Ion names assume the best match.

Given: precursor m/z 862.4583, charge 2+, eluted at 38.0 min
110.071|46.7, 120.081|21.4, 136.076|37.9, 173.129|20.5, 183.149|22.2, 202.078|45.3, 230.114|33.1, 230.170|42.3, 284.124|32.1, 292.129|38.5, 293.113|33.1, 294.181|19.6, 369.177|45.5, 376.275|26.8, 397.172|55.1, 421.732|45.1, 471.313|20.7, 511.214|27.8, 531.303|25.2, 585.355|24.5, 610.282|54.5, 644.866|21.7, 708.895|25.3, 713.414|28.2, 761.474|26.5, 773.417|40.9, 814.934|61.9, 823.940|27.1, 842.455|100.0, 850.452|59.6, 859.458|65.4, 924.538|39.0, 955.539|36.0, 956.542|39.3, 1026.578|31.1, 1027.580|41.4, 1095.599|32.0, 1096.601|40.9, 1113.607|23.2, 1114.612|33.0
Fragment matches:
136.076  immonium Y
230.170  intact tag
292.129  y2-H2O+
293.113  y2-NH3+
471.313  b2+
585.355  b3+
713.414  b4+
842.455  b5+
955.539  b6+
956.542  b6+ iso1
1026.578  b7+
1095.599  b8-H2O+
1096.601  b8-H2O+ iso1
1113.607  b8+
Candidate: [TMT6plex]-QLNQELASLSTQY
ID confidence: tentative
Other contenders: [TMT6plex]-QINQELASLSTQY - tentative
Mass alone cannot separate the I and L versions.

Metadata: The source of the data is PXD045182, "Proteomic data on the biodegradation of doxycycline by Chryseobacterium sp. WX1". The sample was taken from Chryseobacterium sp. P567. The sample: strain: WX1; material: cells; time: 24 h; medium: doxycycline degradation medium. The enzyme used for digestion was trypsin. The mass spectrometer used was Orbitrap Exploris 480, with HCD as the fragmentation method.